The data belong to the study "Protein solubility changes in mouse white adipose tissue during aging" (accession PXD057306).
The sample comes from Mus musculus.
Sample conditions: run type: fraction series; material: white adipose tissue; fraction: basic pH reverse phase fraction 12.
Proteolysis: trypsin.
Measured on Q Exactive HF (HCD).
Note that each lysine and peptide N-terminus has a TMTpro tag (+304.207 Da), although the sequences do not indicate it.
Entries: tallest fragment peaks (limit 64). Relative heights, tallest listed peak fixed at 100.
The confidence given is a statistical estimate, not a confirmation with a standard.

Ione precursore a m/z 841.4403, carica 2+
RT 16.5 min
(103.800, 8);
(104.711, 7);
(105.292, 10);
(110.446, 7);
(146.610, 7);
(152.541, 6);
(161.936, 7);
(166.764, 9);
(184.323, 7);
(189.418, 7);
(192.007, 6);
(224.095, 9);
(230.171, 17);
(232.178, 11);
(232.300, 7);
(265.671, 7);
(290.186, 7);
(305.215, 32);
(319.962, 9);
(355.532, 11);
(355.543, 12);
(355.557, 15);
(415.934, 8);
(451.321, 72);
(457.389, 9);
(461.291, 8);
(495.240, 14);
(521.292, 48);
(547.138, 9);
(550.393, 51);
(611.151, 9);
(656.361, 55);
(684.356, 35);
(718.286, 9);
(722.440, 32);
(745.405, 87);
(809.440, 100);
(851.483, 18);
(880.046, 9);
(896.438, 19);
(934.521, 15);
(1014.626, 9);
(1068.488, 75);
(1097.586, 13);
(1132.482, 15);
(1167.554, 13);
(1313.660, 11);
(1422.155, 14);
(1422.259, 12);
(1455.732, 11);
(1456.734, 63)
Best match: SEYM[+15.9949]EGDVK
Est. probability: 0.99
Competing matches: nothing close
Formula: C60[13C]14H118N12[15N]4O25S | Intensity explained: 56% | Backbone bonds with an ion: 6 of 8 | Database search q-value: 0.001 | From protein: Aminopeptidase N (Anpep, P97449) | Residues: 196-204 | Species: Mus musculus | Measured neutral mass: 1680.866 Da | Order not shown by the fragments: S1-E2, G6-D7
Interpreted peaks: 451.321 (y1), 550.393 (y2), 722.440 (y4), 851.483 (y5), 521.292 (b2), 684.356 (b3), 1132.482 (b7), 934.521 (y6-64), 1097.586 (y7-64), 896.438 (b5-64), 1068.488 (b7-64), 1167.554 (b8-64), 656.361 (a3), 809.440 (prec-64^2), 305.215 (intact tag)